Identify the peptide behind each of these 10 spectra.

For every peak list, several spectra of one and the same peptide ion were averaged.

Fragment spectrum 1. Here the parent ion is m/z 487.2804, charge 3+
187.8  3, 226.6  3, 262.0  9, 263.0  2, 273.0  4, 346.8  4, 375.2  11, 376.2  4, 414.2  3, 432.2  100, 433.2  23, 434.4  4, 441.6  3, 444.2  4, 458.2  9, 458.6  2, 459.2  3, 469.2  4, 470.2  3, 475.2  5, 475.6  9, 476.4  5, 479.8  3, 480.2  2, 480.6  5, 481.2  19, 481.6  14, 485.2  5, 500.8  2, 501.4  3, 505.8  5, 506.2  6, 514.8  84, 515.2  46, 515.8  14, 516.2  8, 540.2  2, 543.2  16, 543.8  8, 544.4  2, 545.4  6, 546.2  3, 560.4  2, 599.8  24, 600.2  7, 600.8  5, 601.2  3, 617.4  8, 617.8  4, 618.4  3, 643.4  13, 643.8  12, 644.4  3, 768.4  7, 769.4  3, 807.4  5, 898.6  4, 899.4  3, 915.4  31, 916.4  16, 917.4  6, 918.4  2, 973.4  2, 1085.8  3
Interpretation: LLAGNALDFLGLSR (confident, 99%)
Peak annotations:
187.8  3 [unassigned], 226.6  3 [unassigned], 262.0  9 [y2], 263.0  2 [unassigned], 273.0  4 [unassigned], 346.8  4 [unassigned], 375.2  11 [y3], 376.2  4 [unassigned], 414.2  3 [y4-H2O], 432.2  100 [y4], 433.2  23 [y4 M+1], 434.4  4 [unassigned], 441.6  3 [unassigned], 444.2  4 [unassigned], 458.2  9 [b9++], 458.6  2 [unassigned], 459.2  3 [unassigned], 469.2  4 [b5], 470.2  3 [unassigned], 475.2  5 [unassigned], 475.6  9 [unassigned], 476.4  5 [unassigned], 479.8  3 [unassigned], 480.2  2 [unassigned], 480.6  5 [unassigned], 481.2  19 [parent-H2O+++], 481.6  14 [unassigned], 485.2  5 [unassigned], 500.8  2 [unassigned], 501.4  3 [unassigned], 505.8  5 [unassigned], 506.2  6 [unassigned], 514.8  84 [b10++], 515.2  46 [unassigned], 515.8  14 [unassigned], 516.2  8 [unassigned], 540.2  2 [b6], 543.2  16 [b11++], 543.8  8 [unassigned], 544.4  2 [unassigned], 545.4  6 [y5], 546.2  3 [unassigned], 560.4  2 [unassigned], 599.8  24 [b12++], 600.2  7 [unassigned], 600.8  5 [unassigned], 601.2  3 [unassigned], 617.4  8 [y12++], 617.8  4 [unassigned], 618.4  3 [unassigned], 643.4  13 [b13++], 643.8  12 [unassigned], 644.4  3 [unassigned], 768.4  7 [b8], 769.4  3 [b8 M+1], 807.4  5 [y7], 898.6  4 [unassigned], 899.4  3 [unassigned], 915.4  31 [b9], 916.4  16 [b9 M+1], 917.4  6 [unassigned], 918.4  2 [unassigned], 973.4  2 [unassigned], 1085.8  3 [unassigned]

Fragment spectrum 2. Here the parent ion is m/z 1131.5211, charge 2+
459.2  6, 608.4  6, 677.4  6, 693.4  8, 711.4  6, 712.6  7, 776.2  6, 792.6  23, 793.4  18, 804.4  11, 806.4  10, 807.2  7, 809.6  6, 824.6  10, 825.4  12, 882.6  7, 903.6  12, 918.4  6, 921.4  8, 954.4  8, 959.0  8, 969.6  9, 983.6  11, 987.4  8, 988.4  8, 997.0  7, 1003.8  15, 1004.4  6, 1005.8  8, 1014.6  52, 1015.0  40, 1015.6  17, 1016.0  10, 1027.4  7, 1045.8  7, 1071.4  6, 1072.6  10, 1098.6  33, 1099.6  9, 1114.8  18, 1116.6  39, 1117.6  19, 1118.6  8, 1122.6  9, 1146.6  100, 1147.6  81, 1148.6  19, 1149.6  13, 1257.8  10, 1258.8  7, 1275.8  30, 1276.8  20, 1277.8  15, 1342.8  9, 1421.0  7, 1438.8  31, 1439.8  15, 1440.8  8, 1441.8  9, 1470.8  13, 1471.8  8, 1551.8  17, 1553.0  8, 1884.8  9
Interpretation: AYPDTYIYEPQEPSSAAGFR (fairly confident, 90%)
Peak annotations:
459.2  6 [unassigned], 608.4  6 [y6], 677.4  6 [y7-H2O], 693.4  8 [b6-H2O], 711.4  6 [b6], 712.6  7 [unassigned], 776.2  6 [unassigned], 792.6  23 [y8], 793.4  18 [unassigned], 804.4  11 [unassigned], 806.4  10 [b7-H2O], 807.2  7 [unassigned], 809.6  6 [unassigned], 824.6  10 [b7], 825.4  12 [unassigned], 882.6  7 [unassigned], 903.6  12 [y9-H2O], 918.4  6 [unassigned], 921.4  8 [y9], 954.4  8 [unassigned], 959.0  8 [unassigned], 969.6  9 [b8-H2O], 983.6  11 [unassigned], 987.4  8 [b8], 988.4  8 [unassigned], 997.0  7 [unassigned], 1003.8  15 [unassigned], 1004.4  6 [unassigned], 1005.8  8 [y18-H2O++], 1014.6  52 [y18++], 1015.0  40 [unassigned], 1015.6  17 [unassigned], 1016.0  10 [unassigned], 1027.4  7 [unassigned], 1045.8  7 [unassigned], 1071.4  6 [unassigned], 1072.6  10 [unassigned], 1098.6  33 [b9-H2O], 1099.6  9 [b9-H2O M+1], 1114.8  18 [unassigned], 1116.6  39 [b9], 1117.6  19 [b9 M+1], 1118.6  8 [unassigned], 1122.6  9 [parent-H2O++], 1146.6  100 [y11], 1147.6  81 [y11 M+1], 1148.6  19 [unassigned], 1149.6  13 [unassigned], 1257.8  10 [y12-H2O], 1258.8  7 [unassigned], 1275.8  30 [y12], 1276.8  20 [y12 M+1], 1277.8  15 [unassigned], 1342.8  9 [unassigned], 1421.0  7 [unassigned], 1438.8  31 [y13], 1439.8  15 [y13 M+1], 1440.8  8 [unassigned], 1441.8  9 [unassigned], 1470.8  13 [b12], 1471.8  8 [b12 M+1], 1551.8  17 [y14], 1553.0  8 [y14 M+1], 1884.8  9 [unassigned]

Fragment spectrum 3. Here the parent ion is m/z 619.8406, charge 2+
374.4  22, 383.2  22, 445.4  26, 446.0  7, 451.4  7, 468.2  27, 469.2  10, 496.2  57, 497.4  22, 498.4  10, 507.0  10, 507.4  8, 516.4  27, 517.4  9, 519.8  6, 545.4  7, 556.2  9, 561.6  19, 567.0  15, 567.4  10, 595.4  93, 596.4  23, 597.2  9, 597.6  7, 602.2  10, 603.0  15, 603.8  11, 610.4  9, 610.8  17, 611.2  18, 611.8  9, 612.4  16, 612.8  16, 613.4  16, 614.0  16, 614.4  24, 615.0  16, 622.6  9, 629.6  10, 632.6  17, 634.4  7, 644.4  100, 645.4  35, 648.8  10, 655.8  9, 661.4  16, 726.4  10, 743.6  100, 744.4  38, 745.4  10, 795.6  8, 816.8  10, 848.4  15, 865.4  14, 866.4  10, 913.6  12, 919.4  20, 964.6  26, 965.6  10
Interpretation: Q[-17.0265]DVGIVQAAVQK (confident, 99%)
Peak annotations:
374.4  22 [y3], 383.2  22 [b4], 445.4  26 [y4], 446.0  7 [unassigned], 451.4  7 [unassigned], 468.2  27 [unassigned], 469.2  10 [unassigned], 496.2  57 [b5], 497.4  22 [b5 M+1], 498.4  10 [unassigned], 507.0  10 [y10++], 507.4  8 [unassigned], 516.4  27 [y5], 517.4  9 [y5 M+1], 519.8  6 [unassigned], 545.4  7 [unassigned], 556.2  9 [unassigned], 561.6  19 [unassigned], 567.0  15 [unassigned], 567.4  10 [unassigned], 595.4  93 [b6], 596.4  23 [b6 M+1], 597.2  9 [unassigned], 597.6  7 [unassigned], 602.2  10 [unassigned], 603.0  15 [unassigned], 603.8  11 [unassigned], 610.4  9 [unassigned], 610.8  17 [unassigned], 611.2  18 [parent-H2O++], 611.8  9 [unassigned], 612.4  16 [unassigned], 612.8  16 [unassigned], 613.4  16 [unassigned], 614.0  16 [unassigned], 614.4  24 [unassigned], 615.0  16 [unassigned], 622.6  9 [unassigned], 629.6  10 [unassigned], 632.6  17 [unassigned], 634.4  7 [unassigned], 644.4  100 [y6], 645.4  35 [y6 M+1], 648.8  10 [unassigned], 655.8  9 [unassigned], 661.4  16 [unassigned], 726.4  10 [unassigned], 743.6  100 [y7], 744.4  38 [y7 M+1], 745.4  10 [unassigned], 795.6  8 [unassigned], 816.8  10 [unassigned], 848.4  15 [unassigned], 865.4  14 [unassigned], 866.4  10 [unassigned], 913.6  12 [y9], 919.4  20 [unassigned], 964.6  26 [b10], 965.6  10 [b10 M+1]

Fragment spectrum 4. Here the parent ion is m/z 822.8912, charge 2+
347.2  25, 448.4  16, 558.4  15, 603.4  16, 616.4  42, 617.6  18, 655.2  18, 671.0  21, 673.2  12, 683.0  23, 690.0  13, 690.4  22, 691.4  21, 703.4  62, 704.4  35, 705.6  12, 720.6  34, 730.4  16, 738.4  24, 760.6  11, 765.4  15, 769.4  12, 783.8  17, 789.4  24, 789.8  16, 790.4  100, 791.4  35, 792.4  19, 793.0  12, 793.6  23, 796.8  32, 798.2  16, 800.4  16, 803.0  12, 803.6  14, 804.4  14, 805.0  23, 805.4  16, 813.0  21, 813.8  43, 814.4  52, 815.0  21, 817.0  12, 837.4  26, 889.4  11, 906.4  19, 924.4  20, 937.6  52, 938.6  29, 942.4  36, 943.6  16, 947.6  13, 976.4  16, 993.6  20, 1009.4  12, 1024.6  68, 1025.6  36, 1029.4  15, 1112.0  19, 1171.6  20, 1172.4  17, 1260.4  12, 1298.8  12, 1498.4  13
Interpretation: GLSESFSFSSPATAEK (confident, 99%)
Peak annotations:
347.2  25 [y3], 448.4  16 [y4], 558.4  15 [unassigned], 603.4  16 [b6-H2O], 616.4  42 [y6], 617.6  18 [y6 M+1], 655.2  18 [unassigned], 671.0  21 [unassigned], 673.2  12 [unassigned], 683.0  23 [unassigned], 690.0  13 [unassigned], 690.4  22 [b7-H2O], 691.4  21 [unassigned], 703.4  62 [y7], 704.4  35 [y7 M+1], 705.6  12 [unassigned], 720.6  34 [unassigned], 730.4  16 [unassigned], 738.4  24 [unassigned], 760.6  11 [unassigned], 765.4  15 [unassigned], 769.4  12 [unassigned], 783.8  17 [unassigned], 789.4  24 [unassigned], 789.8  16 [unassigned], 790.4  100 [y8], 791.4  35 [y8 M+1], 792.4  19 [unassigned], 793.0  12 [unassigned], 793.6  23 [unassigned], 796.8  32 [unassigned], 798.2  16 [unassigned], 800.4  16 [unassigned], 803.0  12 [unassigned], 803.6  14 [unassigned], 804.4  14 [unassigned], 805.0  23 [unassigned], 805.4  16 [unassigned], 813.0  21 [unassigned], 813.8  43 [parent-H2O++], 814.4  52 [unassigned], 815.0  21 [unassigned], 817.0  12 [unassigned], 837.4  26 [b8-H2O], 889.4  11 [unassigned], 906.4  19 [unassigned], 924.4  20 [b9-H2O], 937.6  52 [y9], 938.6  29 [y9 M+1], 942.4  36 [b9], 943.6  16 [b9 M+1], 947.6  13 [unassigned], 976.4  16 [unassigned], 993.6  20 [unassigned], 1009.4  12 [unassigned], 1024.6  68 [y10], 1025.6  36 [y10 M+1], 1029.4  15 [b10], 1112.0  19 [unassigned], 1171.6  20 [y11], 1172.4  17 [y11 M+1], 1260.4  12 [unassigned], 1298.8  12 [unassigned], 1498.4  13 [unassigned]

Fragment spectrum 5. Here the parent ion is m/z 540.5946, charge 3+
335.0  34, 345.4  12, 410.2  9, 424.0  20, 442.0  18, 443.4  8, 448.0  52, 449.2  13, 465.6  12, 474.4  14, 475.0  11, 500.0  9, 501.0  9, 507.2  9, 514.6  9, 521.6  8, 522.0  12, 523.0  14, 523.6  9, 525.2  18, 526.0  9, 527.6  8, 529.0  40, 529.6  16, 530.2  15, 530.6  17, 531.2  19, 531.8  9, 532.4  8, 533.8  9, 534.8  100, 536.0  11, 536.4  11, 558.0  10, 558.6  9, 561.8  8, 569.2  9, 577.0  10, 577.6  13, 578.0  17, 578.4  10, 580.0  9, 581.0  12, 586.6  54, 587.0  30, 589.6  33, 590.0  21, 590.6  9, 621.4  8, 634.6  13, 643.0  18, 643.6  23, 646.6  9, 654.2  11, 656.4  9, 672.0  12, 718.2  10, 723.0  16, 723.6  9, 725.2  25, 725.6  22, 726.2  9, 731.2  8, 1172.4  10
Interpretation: GLGTLTEEENQLC[+57.0215]R (confident, 99%)
Peak annotations:
335.0  34 [y2], 345.4  12 [unassigned], 410.2  9 [y6++], 424.0  20 [b5-H2O], 442.0  18 [b5], 443.4  8 [unassigned], 448.0  52 [y3], 449.2  13 [unassigned], 465.6  12 [b9++ or y7-H2O++], 474.4  14 [unassigned], 475.0  11 [unassigned], 500.0  9 [unassigned], 501.0  9 [unassigned], 507.2  9 [unassigned], 514.6  9 [unassigned], 521.6  8 [unassigned], 522.0  12 [unassigned], 523.0  14 [unassigned], 523.6  9 [unassigned], 525.2  18 [b6-H2O], 526.0  9 [unassigned], 527.6  8 [unassigned], 529.0  40 [unassigned], 529.6  16 [unassigned], 530.2  15 [unassigned], 530.6  17 [unassigned], 531.2  19 [unassigned], 531.8  9 [unassigned], 532.4  8 [unassigned], 533.8  9 [unassigned], 534.8  100 [parent-H2O+++], 536.0  11 [unassigned], 536.4  11 [unassigned], 558.0  10 [unassigned], 558.6  9 [unassigned], 561.8  8 [unassigned], 569.2  9 [unassigned], 577.0  10 [unassigned], 577.6  13 [unassigned], 578.0  17 [unassigned], 578.4  10 [unassigned], 580.0  9 [unassigned], 581.0  12 [unassigned], 586.6  54 [b11++], 587.0  30 [unassigned], 589.6  33 [y9++], 590.0  21 [unassigned], 590.6  9 [unassigned], 621.4  8 [unassigned], 634.6  13 [unassigned], 643.0  18 [unassigned], 643.6  23 [unassigned], 646.6  9 [unassigned], 654.2  11 [unassigned], 656.4  9 [unassigned], 672.0  12 [unassigned], 718.2  10 [unassigned], 723.0  16 [unassigned], 723.6  9 [unassigned], 725.2  25 [y12++], 725.6  22 [unassigned], 726.2  9 [unassigned], 731.2  8 [unassigned], 1172.4  10 [b11]

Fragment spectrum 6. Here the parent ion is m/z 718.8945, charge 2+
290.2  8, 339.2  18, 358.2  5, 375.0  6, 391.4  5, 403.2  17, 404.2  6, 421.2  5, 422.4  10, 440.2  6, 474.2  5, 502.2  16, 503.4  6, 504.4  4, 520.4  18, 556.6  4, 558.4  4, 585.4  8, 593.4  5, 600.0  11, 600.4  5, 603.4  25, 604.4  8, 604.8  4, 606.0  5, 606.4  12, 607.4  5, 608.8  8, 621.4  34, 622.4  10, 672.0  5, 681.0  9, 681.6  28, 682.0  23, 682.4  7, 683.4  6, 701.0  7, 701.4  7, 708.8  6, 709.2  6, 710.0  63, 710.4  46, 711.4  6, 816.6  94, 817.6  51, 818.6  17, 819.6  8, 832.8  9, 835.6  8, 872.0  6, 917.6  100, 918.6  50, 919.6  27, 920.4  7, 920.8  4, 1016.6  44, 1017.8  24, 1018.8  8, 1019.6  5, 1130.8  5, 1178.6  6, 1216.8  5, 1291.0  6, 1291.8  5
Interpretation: GYSIVTPLGSAMLK (confident, 99%)
Peak annotations:
290.2  8 [b3-H2O], 339.2  18 [unassigned], 358.2  5 [unassigned], 375.0  6 [unassigned], 391.4  5 [y3], 403.2  17 [b4-H2O], 404.2  6 [b4-H2O M+1], 421.2  5 [b4], 422.4  10 [unassigned], 440.2  6 [unassigned], 474.2  5 [unassigned], 502.2  16 [b5-H2O], 503.4  6 [b5-H2O M+1], 504.4  4 [unassigned], 520.4  18 [b5], 556.6  4 [unassigned], 558.4  4 [unassigned], 585.4  8 [unassigned], 593.4  5 [a6], 600.0  11 [y12-H2O++], 600.4  5 [unassigned], 603.4  25 [b6-H2O], 604.4  8 [b6-H2O M+1], 604.8  4 [unassigned], 606.0  5 [unassigned], 606.4  12 [y6], 607.4  5 [y6 M+1], 608.8  8 [unassigned], 621.4  34 [b6], 622.4  10 [b6 M+1], 672.0  5 [unassigned], 681.0  9 [unassigned], 681.6  28 [y13-H2O++], 682.0  23 [unassigned], 682.4  7 [unassigned], 683.4  6 [unassigned], 701.0  7 [unassigned], 701.4  7 [unassigned], 708.8  6 [unassigned], 709.2  6 [unassigned], 710.0  63 [parent-H2O++], 710.4  46 [unassigned], 711.4  6 [unassigned], 816.6  94 [y8], 817.6  51 [y8 M+1], 818.6  17 [unassigned], 819.6  8 [unassigned], 832.8  9 [unassigned], 835.6  8 [unassigned], 872.0  6 [unassigned], 917.6  100 [y9], 918.6  50 [y9 M+1], 919.6  27 [unassigned], 920.4  7 [unassigned], 920.8  4 [unassigned], 1016.6  44 [y10], 1017.8  24 [unassigned], 1018.8  8 [unassigned], 1019.6  5 [unassigned], 1130.8  5 [unassigned], 1178.6  6 [unassigned], 1216.8  5 [y12], 1291.0  6 [unassigned], 1291.8  5 [unassigned]

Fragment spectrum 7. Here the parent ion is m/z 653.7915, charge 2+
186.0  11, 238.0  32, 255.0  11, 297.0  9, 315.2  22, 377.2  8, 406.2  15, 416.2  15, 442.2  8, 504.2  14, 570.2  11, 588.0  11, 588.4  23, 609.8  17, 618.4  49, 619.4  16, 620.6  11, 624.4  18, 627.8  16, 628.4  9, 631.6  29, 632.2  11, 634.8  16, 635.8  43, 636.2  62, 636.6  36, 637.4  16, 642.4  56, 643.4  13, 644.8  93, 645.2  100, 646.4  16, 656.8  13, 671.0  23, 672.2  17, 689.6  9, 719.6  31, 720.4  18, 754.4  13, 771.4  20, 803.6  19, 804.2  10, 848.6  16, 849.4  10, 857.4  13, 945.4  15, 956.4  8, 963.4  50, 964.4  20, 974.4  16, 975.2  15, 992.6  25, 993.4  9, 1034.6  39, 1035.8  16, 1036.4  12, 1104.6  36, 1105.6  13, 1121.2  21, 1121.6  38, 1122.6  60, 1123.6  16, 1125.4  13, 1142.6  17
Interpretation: GQSADETDSTPAK (confident, 99%)
Peak annotations:
186.0  11 [b2], 238.0  32 [unassigned], 255.0  11 [unassigned], 297.0  9 [unassigned], 315.2  22 [y3], 377.2  8 [unassigned], 406.2  15 [unassigned], 416.2  15 [y4], 442.2  8 [b5-NH3], 504.2  14 [unassigned], 570.2  11 [unassigned], 588.0  11 [unassigned], 588.4  23 [b6], 609.8  17 [unassigned], 618.4  49 [y6], 619.4  16 [y6 M+1], 620.6  11 [unassigned], 624.4  18 [unassigned], 627.8  16 [unassigned], 628.4  9 [unassigned], 631.6  29 [unassigned], 632.2  11 [unassigned], 634.8  16 [unassigned], 635.8  43 [unassigned], 636.2  62 [unassigned], 636.6  36 [unassigned], 637.4  16 [unassigned], 642.4  56 [unassigned], 643.4  13 [unassigned], 644.8  93 [unassigned], 645.2  100 [parent-H2O++], 646.4  16 [unassigned], 656.8  13 [unassigned], 671.0  23 [unassigned], 672.2  17 [unassigned], 689.6  9 [unassigned], 719.6  31 [y7], 720.4  18 [y7 M+1], 754.4  13 [unassigned], 771.4  20 [unassigned], 803.6  19 [unassigned], 804.2  10 [b8], 848.6  16 [y8], 849.4  10 [y8 M+1], 857.4  13 [unassigned], 945.4  15 [unassigned], 956.4  8 [unassigned], 963.4  50 [y9], 964.4  20 [y9 M+1], 974.4  16 [b10-H2O], 975.2  15 [unassigned], 992.6  25 [b10], 993.4  9 [b10 M+1], 1034.6  39 [y10], 1035.8  16 [unassigned], 1036.4  12 [unassigned], 1104.6  36 [unassigned], 1105.6  13 [unassigned], 1121.2  21 [unassigned], 1121.6  38 [y11], 1122.6  60 [unassigned], 1123.6  16 [unassigned], 1125.4  13 [unassigned], 1142.6  17 [b12-H2O]

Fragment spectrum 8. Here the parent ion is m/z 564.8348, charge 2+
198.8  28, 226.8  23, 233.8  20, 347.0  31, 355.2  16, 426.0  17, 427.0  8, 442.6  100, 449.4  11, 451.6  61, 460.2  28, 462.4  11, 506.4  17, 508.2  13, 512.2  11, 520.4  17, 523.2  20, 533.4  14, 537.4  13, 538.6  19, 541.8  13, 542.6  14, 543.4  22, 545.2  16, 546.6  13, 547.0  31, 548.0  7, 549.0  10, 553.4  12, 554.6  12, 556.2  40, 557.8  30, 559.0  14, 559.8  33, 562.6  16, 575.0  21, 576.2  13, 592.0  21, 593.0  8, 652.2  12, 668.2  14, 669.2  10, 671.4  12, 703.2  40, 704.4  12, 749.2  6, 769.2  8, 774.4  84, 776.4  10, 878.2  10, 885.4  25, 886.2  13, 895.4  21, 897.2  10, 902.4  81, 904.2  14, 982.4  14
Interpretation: LLQAQDLLSK (confident, 99%)
Peak annotations:
198.8  28 [unassigned], 226.8  23 [b2], 233.8  20 [y2], 347.0  31 [y3], 355.2  16 [b3], 426.0  17 [b4], 427.0  8 [unassigned], 442.6  100 [unassigned], 449.4  11 [unassigned], 451.6  61 [y8++], 460.2  28 [y4], 462.4  11 [unassigned], 506.4  17 [unassigned], 508.2  13 [y9++], 512.2  11 [unassigned], 520.4  17 [unassigned], 523.2  20 [unassigned], 533.4  14 [unassigned], 537.4  13 [unassigned], 538.6  19 [unassigned], 541.8  13 [unassigned], 542.6  14 [unassigned], 543.4  22 [unassigned], 545.2  16 [unassigned], 546.6  13 [unassigned], 547.0  31 [unassigned], 548.0  7 [unassigned], 549.0  10 [unassigned], 553.4  12 [unassigned], 554.6  12 [unassigned], 556.2  40 [unassigned], 557.8  30 [unassigned], 559.0  14 [unassigned], 559.8  33 [unassigned], 562.6  16 [unassigned], 575.0  21 [y5], 576.2  13 [unassigned], 592.0  21 [unassigned], 593.0  8 [unassigned], 652.2  12 [b6-NH3], 668.2  14 [unassigned], 669.2  10 [unassigned], 671.4  12 [unassigned], 703.2  40 [y6], 704.4  12 [unassigned], 749.2  6 [unassigned], 769.2  8 [unassigned], 774.4  84 [y7], 776.4  10 [unassigned], 878.2  10 [unassigned], 885.4  25 [unassigned], 886.2  13 [unassigned], 895.4  21 [b8], 897.2  10 [unassigned], 902.4  81 [y8], 904.2  14 [unassigned], 982.4  14 [b9]

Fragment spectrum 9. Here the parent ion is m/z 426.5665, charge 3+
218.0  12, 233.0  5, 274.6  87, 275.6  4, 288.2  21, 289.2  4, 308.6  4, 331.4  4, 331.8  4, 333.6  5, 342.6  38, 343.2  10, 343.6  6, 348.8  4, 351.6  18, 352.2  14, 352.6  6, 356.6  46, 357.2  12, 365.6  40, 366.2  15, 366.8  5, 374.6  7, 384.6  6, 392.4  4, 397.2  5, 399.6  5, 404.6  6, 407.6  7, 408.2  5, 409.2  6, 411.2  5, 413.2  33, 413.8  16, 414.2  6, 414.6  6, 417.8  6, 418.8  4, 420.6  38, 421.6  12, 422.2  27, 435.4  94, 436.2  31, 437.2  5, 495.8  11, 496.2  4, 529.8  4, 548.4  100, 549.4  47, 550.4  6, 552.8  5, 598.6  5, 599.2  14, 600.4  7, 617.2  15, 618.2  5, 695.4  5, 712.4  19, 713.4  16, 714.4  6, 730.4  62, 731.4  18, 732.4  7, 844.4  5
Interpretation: NSNVDSILFIR (confident, 99%)
Peak annotations:
218.0  12 [unassigned], 233.0  5 [unassigned], 274.6  87 [unassigned], 275.6  4 [unassigned], 288.2  21 [y2], 289.2  4 [unassigned], 308.6  4 [unassigned], 331.4  4 [y5++], 331.8  4 [unassigned], 333.6  5 [unassigned], 342.6  38 [unassigned], 343.2  10 [unassigned], 343.6  6 [unassigned], 348.8  4 [unassigned], 351.6  18 [unassigned], 352.2  14 [unassigned], 352.6  6 [unassigned], 356.6  46 [unassigned], 357.2  12 [unassigned], 365.6  40 [b7++], 366.2  15 [unassigned], 366.8  5 [unassigned], 374.6  7 [unassigned], 384.6  6 [unassigned], 392.4  4 [unassigned], 397.2  5 [b4-H2O], 399.6  5 [unassigned], 404.6  6 [unassigned], 407.6  7 [unassigned], 408.2  5 [unassigned], 409.2  6 [unassigned], 411.2  5 [unassigned], 413.2  33 [b8-H2O++], 413.8  16 [unassigned], 414.2  6 [unassigned], 414.6  6 [unassigned], 417.8  6 [unassigned], 418.8  4 [unassigned], 420.6  38 [parent-H2O+++], 421.6  12 [unassigned], 422.2  27 [b8++], 435.4  94 [y3], 436.2  31 [y3 M+1], 437.2  5 [unassigned], 495.8  11 [b9++], 496.2  4 [unassigned], 529.8  4 [unassigned], 548.4  100 [y4], 549.4  47 [y4 M+1], 550.4  6 [unassigned], 552.8  5 [unassigned], 598.6  5 [unassigned], 599.2  14 [unassigned], 600.4  7 [unassigned], 617.2  15 [b6], 618.2  5 [b6 M+1], 695.4  5 [unassigned], 712.4  19 [b7-H2O], 713.4  16 [unassigned], 714.4  6 [unassigned], 730.4  62 [b7], 731.4  18 [b7 M+1], 732.4  7 [unassigned], 844.4  5 [unassigned]

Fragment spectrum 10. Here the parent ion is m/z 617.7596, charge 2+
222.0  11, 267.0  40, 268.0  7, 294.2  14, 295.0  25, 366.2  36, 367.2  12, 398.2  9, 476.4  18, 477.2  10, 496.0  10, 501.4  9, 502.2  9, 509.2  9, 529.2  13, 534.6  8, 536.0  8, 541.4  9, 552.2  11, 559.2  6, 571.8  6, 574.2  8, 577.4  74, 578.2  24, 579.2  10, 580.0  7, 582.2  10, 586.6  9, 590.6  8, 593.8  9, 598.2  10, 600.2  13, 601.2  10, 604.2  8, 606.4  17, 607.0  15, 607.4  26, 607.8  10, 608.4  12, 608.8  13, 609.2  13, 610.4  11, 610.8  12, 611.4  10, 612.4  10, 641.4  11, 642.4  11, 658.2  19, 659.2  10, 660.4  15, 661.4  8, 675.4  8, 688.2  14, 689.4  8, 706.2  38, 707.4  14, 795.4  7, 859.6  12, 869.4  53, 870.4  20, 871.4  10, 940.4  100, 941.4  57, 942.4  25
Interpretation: MYAYEPADM[+15.9949]K (confident, 99%)
Peak annotations:
222.0  11 [unassigned], 267.0  40 [a2], 268.0  7 [unassigned], 294.2  14 [y2], 295.0  25 [b2], 366.2  36 [b3], 367.2  12 [b3 M+1], 398.2  9 [unassigned], 476.4  18 [unassigned], 477.2  10 [unassigned], 496.0  10 [unassigned], 501.4  9 [unassigned], 502.2  9 [unassigned], 509.2  9 [unassigned], 529.2  13 [b4], 534.6  8 [unassigned], 536.0  8 [unassigned], 541.4  9 [unassigned], 552.2  11 [y9++], 559.2  6 [y5-H2O], 571.8  6 [unassigned], 574.2  8 [unassigned], 577.4  74 [y5], 578.2  24 [unassigned], 579.2  10 [unassigned], 580.0  7 [unassigned], 582.2  10 [unassigned], 586.6  9 [unassigned], 590.6  8 [unassigned], 593.8  9 [unassigned], 598.2  10 [unassigned], 600.2  13 [unassigned], 601.2  10 [unassigned], 604.2  8 [unassigned], 606.4  17 [unassigned], 607.0  15 [unassigned], 607.4  26 [unassigned], 607.8  10 [unassigned], 608.4  12 [unassigned], 608.8  13 [parent-H2O++], 609.2  13 [unassigned], 610.4  11 [unassigned], 610.8  12 [unassigned], 611.4  10 [unassigned], 612.4  10 [unassigned], 641.4  11 [unassigned], 642.4  11 [unassigned], 658.2  19 [b5], 659.2  10 [b5 M+1], 660.4  15 [unassigned], 661.4  8 [unassigned], 675.4  8 [unassigned], 688.2  14 [unassigned], 689.4  8 [unassigned], 706.2  38 [y6], 707.4  14 [unassigned], 795.4  7 [unassigned], 859.6  12 [unassigned], 869.4  53 [y7], 870.4  20 [y7 M+1], 871.4  10 [unassigned], 940.4  100 [y8], 941.4  57 [unassigned], 942.4  25 [unassigned]

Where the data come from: Sample species: Danio rerio. Fragmented by CID. Fragment masses are of low resolution, good to about 0.5 m/z.